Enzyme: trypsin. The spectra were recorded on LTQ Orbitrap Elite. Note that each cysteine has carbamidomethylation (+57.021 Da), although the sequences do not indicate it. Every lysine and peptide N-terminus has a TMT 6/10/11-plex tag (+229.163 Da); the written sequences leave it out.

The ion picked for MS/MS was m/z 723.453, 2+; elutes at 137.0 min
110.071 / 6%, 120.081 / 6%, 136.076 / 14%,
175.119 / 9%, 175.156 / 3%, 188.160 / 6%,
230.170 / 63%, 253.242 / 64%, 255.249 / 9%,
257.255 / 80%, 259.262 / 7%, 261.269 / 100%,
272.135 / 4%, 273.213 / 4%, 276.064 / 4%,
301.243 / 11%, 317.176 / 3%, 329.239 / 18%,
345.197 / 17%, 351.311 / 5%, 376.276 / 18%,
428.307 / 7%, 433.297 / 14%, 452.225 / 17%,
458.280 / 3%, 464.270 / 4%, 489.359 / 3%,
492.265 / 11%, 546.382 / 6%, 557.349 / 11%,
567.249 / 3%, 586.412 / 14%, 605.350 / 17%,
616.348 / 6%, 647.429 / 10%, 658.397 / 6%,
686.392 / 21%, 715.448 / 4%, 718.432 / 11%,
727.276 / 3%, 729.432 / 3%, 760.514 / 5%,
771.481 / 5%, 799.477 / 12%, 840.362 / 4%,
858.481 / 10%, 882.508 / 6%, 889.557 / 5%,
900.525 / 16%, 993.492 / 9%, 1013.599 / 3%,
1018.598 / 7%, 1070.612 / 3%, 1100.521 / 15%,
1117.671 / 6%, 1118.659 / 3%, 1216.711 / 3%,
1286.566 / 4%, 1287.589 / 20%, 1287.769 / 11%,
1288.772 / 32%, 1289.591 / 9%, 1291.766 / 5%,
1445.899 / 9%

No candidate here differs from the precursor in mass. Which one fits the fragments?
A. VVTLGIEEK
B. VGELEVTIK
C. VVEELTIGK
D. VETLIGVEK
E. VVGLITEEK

VVEELTIGK, option C. Totals of matched b and y ions: 6 for A, 5 for B, 15 for C, 5 for D and 6 for E.

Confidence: 0.99
Explained peaks: [(230.17, "whole tag"), (301.24, "a1"), (329.24, "b1"), (376.28, "y1"), (428.31, "b2"), (433.30, "y2"), (546.38, "y3"), (557.35, "b3"), (647.43, "y4"), (658.40, "a4"), (686.39, "b4"), (760.51, "y5"), (771.48, "a5"), (799.48, "b5"), (882.51, "b6-H2O"), (889.56, "y6"), (900.53, "b6"), (1013.60, "b7"), (1018.60, "y7"), (1117.67, "y8"), (1445.90, "prec")]